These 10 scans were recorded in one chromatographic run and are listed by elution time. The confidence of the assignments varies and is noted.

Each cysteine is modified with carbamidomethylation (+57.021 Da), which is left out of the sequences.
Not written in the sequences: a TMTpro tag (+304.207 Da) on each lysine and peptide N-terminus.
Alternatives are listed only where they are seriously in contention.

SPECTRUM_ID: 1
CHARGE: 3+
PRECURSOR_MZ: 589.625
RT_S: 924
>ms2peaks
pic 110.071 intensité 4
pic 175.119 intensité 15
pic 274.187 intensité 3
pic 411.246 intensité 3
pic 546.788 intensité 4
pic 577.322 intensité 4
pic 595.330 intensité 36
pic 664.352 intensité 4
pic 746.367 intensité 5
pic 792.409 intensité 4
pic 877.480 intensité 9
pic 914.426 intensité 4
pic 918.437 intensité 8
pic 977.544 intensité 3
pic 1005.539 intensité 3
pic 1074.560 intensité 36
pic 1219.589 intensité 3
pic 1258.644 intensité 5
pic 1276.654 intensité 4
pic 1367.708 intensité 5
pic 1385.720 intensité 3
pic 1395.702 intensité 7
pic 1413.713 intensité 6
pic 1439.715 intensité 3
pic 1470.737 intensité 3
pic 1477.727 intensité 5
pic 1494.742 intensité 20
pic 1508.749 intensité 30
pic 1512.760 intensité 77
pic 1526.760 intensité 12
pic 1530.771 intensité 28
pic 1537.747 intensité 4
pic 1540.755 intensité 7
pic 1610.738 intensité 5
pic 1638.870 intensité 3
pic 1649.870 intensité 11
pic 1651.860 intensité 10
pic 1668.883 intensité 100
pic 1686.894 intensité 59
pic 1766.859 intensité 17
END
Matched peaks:
imm(H)	110.071
y1	175.119
y2	274.187
y3	411.246
y10-H3PO4 2+	546.788
b3	577.322
y5	595.330
y6-H3PO4	664.352
y7-H3PO4	792.409
b6	877.480
a7	977.544
b7	1005.539
b8-H3PO4	1074.560
b10-H3PO4	1258.644
b11-H3PO4	1395.702
precursor	1766.859
Interpretation: QGSGSRQS[+79.9663]PSHVR, 99%
From protein: Hornerin (HRNR, Q86YZ3)
Position in protein: 299-311

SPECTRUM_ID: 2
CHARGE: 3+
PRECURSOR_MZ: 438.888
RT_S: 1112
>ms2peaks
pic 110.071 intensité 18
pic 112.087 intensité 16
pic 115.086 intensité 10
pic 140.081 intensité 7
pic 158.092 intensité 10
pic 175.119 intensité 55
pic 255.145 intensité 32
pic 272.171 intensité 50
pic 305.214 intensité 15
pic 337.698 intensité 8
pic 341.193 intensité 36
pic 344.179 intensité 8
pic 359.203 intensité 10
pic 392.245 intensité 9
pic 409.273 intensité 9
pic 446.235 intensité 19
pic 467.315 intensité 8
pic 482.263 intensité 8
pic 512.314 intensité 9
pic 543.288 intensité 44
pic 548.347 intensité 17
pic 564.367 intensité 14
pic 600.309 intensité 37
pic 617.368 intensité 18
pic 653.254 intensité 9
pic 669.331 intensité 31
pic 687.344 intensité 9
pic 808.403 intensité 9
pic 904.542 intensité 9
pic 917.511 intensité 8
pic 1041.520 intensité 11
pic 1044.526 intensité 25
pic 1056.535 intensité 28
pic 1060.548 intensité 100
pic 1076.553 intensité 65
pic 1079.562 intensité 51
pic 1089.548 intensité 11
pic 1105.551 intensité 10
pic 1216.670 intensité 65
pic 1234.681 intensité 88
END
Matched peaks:
imm(R-NH3)	112.087
y1-NH3	158.092
y1	175.119
y2-NH3	255.145
y2	272.171
whole tag	305.214
b4-H3PO4 2+	337.698
y3-H2O	341.193
y3	359.203
b1	392.245
y4	446.235
y5	543.288
b2	548.347
y6	600.309
b3-H3PO4	617.368
y7-H3PO4	669.331
a3	687.344
Interpretation: SRS[+79.9663]GPSSPR, 99%
From protein: Pleckstrin homology domain-containing family H member 2 (Plekhh2, Q8C115)
Position in protein: 642-650

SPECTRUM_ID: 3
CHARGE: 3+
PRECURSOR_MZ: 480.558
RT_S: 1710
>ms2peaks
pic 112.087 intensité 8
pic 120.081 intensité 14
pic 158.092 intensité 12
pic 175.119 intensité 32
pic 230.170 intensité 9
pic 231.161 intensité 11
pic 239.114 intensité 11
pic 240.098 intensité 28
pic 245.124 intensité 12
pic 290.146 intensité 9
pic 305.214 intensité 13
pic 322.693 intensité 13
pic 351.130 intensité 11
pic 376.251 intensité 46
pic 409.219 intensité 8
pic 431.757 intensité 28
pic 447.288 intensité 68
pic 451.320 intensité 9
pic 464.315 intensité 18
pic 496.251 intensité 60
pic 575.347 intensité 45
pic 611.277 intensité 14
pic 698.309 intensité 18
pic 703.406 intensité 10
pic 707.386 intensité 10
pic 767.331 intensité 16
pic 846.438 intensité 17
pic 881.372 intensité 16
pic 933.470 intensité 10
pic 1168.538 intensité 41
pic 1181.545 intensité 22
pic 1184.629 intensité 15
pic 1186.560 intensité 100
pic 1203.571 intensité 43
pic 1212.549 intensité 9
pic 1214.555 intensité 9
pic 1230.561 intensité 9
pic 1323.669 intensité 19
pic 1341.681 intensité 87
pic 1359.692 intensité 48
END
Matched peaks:
imm(R-NH3)	112.087
imm(F)	120.081
y1-NH3	158.092
y1	175.119
b1 2+	231.161
y2-NH3	245.124
whole tag	305.214
b3-H3PO4 2+	322.693
y3	409.219
y4	496.251
y5	611.277
y6	698.309
y7-H3PO4	767.331
b5-H3PO4	846.438
y8-H3PO4	881.372
b6-H3PO4	933.470
Interpretation: RNS[+79.9663]SDSFSR, 99%
From protein: Tetratricopeptide repeat protein 14 (Ttc14, Q9CSP9)
Position in protein: 620-628

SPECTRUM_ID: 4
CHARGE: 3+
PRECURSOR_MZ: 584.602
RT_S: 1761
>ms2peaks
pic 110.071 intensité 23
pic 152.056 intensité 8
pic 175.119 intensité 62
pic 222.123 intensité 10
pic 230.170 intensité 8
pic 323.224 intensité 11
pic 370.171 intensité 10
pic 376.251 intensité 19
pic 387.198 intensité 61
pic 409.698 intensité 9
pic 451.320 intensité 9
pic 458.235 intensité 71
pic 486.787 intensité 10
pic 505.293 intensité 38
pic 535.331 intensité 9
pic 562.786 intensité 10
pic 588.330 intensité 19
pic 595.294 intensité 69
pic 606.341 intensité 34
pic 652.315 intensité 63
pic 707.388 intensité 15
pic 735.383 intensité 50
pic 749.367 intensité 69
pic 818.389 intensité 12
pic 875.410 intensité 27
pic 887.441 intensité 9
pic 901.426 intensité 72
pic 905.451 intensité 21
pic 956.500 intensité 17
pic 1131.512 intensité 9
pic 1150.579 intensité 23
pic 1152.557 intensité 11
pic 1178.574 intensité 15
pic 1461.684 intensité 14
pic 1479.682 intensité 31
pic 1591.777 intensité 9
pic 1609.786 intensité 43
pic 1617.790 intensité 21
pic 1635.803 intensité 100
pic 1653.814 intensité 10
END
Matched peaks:
imm(H)	110.071
y1	175.119
y3-NH3	370.171
b1	376.251
y3	387.198
y8-H3PO4 2+	409.698
y4	458.235
b2	505.293
b3-H2O	588.330
y5	595.294
b3	606.341
y6	652.315
a4	707.388
b4	735.383
y7	749.367
y8-H3PO4	818.389
b6-H3PO4	905.451
Interpretation: AETETS[+79.9663]PGHAPDR, 99%
From protein: Transmembrane protein 51 (Tmem51, Q99LG1)
Position in protein: 173-185

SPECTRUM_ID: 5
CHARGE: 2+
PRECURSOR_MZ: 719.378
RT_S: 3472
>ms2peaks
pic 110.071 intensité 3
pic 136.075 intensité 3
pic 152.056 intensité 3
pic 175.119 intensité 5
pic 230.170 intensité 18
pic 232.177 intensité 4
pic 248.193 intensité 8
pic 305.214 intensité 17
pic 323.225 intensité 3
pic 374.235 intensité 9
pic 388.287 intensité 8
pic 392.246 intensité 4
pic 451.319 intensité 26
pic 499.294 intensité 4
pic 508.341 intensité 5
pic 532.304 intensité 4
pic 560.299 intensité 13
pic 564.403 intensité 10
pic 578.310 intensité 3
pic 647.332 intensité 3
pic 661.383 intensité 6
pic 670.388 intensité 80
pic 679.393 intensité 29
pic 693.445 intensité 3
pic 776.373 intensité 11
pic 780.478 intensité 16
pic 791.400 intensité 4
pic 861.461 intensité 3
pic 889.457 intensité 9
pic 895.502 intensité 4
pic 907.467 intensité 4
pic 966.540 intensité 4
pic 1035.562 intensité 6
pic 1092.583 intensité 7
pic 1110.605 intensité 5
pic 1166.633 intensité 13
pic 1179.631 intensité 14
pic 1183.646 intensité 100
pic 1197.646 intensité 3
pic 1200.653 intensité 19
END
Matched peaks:
whole tag	305.214
y1	451.319
b3-H3PO4	560.299
y2	564.403
b4-H3PO4	647.332
precursor-H3PO4 2+	670.388
y3	693.445
b5-H3PO4	776.373
y4	780.478
b6-H3PO4	889.457
y5	895.502
y6	966.540
Interpretation: S[+79.9663]ADSELK, 99%

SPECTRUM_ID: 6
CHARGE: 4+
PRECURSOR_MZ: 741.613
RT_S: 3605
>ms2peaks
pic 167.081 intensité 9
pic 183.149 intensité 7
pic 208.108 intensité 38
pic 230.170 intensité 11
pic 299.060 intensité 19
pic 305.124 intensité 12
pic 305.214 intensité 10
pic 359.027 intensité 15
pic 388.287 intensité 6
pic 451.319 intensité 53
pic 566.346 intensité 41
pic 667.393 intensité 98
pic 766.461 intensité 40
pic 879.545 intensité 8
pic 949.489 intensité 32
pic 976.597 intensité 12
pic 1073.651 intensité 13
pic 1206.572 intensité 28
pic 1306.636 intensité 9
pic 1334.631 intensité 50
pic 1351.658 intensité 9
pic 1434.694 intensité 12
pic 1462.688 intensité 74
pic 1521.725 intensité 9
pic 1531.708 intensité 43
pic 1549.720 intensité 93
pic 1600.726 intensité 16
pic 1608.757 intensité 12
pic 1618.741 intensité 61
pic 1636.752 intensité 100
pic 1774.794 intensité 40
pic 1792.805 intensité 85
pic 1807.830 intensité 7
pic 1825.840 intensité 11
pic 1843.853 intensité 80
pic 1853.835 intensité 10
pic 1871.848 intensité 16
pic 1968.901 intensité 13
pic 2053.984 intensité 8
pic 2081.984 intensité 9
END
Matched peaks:
whole tag	305.214
y1	451.319
y2	566.346
y3	667.393
y4	766.461
y5	879.545
b5	949.489
y6	976.597
y7	1073.651
b7	1206.572
a8	1306.636
b8	1334.631
a9	1434.694
b9	1462.688
a10	1521.725
b10-H2O	1531.708
b10	1549.720
a11	1608.757
b11-H2O	1618.741
b11	1636.752
b13-H3PO4	1792.805
Interpretation: TREEEPCQQSSSS[+79.9663]PPLVTDK, 85% or TREEEPCQQSSS[+79.9663]SPPLVTDK, 10%

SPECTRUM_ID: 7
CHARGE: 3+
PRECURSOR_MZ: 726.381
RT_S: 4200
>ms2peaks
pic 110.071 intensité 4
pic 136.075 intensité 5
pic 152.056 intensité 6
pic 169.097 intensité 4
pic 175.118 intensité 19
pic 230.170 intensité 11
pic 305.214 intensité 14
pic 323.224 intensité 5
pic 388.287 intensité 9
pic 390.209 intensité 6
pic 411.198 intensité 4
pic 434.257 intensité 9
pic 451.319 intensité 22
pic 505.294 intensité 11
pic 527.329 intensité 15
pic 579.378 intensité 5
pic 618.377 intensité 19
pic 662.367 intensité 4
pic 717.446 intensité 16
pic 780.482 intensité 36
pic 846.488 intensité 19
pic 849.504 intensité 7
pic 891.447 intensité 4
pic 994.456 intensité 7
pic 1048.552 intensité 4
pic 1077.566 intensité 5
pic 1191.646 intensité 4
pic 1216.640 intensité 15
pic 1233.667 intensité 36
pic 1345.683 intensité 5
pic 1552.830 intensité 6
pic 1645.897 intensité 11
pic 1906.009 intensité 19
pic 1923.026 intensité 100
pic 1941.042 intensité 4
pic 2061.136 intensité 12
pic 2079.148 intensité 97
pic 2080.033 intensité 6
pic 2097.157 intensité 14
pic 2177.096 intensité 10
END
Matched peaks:
y1	175.118
whole tag	305.214
b1	434.257
b2	505.294
y5	527.329
b3	618.377
b4	717.446
y7	780.482
b5	846.488
y8-H3PO4	849.504
y12-H3PO4	1233.667
b12-H3PO4	1552.830
y16-H3PO4	1645.897
Interpretation: EALVEPASES[+79.9663]PRPALAR, 98%
From protein: Na(+)/H(+) exchange regulatory cofactor NHE-RF1 (Nherf1, P70441)
Position in protein: 266-282

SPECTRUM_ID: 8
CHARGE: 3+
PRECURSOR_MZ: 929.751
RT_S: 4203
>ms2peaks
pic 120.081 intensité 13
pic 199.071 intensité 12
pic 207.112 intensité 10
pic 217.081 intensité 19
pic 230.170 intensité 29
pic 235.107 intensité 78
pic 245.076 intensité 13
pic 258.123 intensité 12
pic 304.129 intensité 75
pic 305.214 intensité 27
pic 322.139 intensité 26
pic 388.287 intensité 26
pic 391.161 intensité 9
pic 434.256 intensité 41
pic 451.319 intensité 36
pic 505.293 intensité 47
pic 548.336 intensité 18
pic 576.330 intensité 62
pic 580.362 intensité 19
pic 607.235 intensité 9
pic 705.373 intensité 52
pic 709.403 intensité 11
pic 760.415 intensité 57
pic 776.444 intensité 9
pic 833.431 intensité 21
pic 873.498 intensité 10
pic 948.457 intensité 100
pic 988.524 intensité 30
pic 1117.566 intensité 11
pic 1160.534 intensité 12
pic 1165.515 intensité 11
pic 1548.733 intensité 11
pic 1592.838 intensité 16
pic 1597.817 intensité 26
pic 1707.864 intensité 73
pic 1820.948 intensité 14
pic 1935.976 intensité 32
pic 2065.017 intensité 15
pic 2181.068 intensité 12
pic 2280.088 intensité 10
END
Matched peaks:
imm(F)	120.081
ES-H2O internal	199.071
ES internal	217.081
y2-H3PO4	235.107
DE internal	245.076
whole tag	305.214
y3-H3PO4	322.139
b1	434.256
b2	505.293
a3	548.336
b3	576.330
b4	705.373
DPDK internal	760.415
DKDI internal	776.444
b5	833.431
PDKDI internal	873.498
b6	948.457
PDKDID internal	988.524
b8	1160.534
b9	1592.838
b10	1707.864
b11	1820.948
b12	1935.976
b13	2065.017
Interpretation: EAAEQDPDKDIDESESSS[+79.9663]F, 75% or EAAEQDPDKDIDESESS[+79.9663]SF, 15%
From protein: Crooked neck-like protein 1 (Crnkl1, P63154)
Position in protein: 672-690

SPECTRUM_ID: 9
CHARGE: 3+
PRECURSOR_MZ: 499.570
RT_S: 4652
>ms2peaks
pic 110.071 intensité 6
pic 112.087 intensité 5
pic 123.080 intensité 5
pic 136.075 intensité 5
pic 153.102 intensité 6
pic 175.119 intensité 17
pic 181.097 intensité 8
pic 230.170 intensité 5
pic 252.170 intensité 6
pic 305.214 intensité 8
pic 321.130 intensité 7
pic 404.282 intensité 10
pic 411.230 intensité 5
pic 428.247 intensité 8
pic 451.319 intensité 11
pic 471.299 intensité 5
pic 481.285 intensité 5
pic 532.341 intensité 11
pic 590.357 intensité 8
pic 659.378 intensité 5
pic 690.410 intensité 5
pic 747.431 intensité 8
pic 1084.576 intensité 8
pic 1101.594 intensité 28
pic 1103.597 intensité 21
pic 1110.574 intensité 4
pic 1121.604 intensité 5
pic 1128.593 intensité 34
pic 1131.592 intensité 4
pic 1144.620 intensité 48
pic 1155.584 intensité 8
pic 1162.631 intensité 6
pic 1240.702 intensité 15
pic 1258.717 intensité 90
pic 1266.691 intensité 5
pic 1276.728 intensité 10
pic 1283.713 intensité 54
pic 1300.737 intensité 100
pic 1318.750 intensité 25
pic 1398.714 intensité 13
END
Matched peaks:
imm(R-NH3)	112.087
y1	175.119
whole tag	305.214
b3	532.341
b5	690.410
Interpretation: GVAASRS[+79.9663]QT[+79.9663]R, 65% or GVAAS[+79.9663]RS[+79.9663]QTR, 15% or GVAAS[+79.9663]RSQT[+79.9663]R, 10%
From protein: Isoform 3 of Calcyphosin-2 (Caps2, Q8BUG5-3)
Position in protein: 7-16

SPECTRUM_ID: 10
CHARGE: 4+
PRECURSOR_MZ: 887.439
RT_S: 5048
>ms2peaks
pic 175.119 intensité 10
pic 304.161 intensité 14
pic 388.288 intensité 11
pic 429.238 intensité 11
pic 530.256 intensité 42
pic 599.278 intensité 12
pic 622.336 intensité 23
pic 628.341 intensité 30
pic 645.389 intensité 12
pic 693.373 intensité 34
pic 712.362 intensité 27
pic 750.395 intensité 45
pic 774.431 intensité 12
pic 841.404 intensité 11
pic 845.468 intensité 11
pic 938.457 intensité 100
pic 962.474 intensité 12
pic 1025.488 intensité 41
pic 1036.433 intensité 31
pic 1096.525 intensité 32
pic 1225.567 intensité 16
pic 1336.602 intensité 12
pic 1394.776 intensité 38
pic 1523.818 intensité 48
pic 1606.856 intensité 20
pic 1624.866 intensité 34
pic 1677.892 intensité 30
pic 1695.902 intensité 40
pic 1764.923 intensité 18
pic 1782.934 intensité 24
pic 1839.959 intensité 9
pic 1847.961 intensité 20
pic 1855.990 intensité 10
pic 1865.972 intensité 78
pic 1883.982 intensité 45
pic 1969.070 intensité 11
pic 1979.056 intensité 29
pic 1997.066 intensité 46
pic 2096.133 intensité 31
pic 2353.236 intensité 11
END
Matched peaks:
y1	175.119
y2	304.161
y4	530.256
y5-H3PO4	599.278
b3	622.336
PDK internal	645.389
b4	693.373
y6-H3PO4	712.362
b5	750.395
PDKE internal	774.431
y7-H3PO4	841.404
y8-H3PO4	938.457
b7	962.474
y9-H3PO4	1025.488
y8	1036.433
y10-H3PO4	1096.525
y11-H3PO4	1225.567
b8	1394.776
b9	1523.818
b10-H2O	1606.856
b10	1624.866
b11-H2O	1677.892
b11	1695.902
b12-H2O	1764.923
b12	1782.934
a13	1855.990
b13-H2O	1865.972
b13	1883.982
a14	1969.070
b14-H2O	1979.056
b14	1997.066
b15	2096.133
b17	2353.236
Interpretation: TSEAGPDKETASTLVQEASPELS[+79.9663]PEER, 99%
From protein: Cholesin (Chlsn, Q9CXL3)
Position in protein: 30-56

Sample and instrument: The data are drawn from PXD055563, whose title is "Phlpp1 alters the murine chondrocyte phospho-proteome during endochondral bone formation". The sample was obtained from Mus musculus. Sample details: material: chondrocytes; extract: phosphopeptide enriched (Fe-NTA); fraction: 11. Digested with trypsin. Acquisition instrument: Orbitrap Fusion Lumos.